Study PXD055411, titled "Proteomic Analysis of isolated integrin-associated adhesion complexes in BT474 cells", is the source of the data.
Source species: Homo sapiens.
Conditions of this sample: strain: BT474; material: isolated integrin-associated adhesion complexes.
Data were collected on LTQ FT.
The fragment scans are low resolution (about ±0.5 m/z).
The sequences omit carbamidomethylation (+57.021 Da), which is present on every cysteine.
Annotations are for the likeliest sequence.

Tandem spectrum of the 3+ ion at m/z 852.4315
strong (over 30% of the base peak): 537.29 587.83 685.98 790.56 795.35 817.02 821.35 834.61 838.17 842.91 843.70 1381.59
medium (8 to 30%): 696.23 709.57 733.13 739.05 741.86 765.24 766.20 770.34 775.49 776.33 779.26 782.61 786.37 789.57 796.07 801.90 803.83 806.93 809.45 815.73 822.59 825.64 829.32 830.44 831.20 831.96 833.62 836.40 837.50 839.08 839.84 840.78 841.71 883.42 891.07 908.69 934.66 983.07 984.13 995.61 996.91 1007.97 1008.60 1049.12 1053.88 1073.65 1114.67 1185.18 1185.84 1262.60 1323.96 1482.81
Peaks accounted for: no assignments
Ranking: unassigned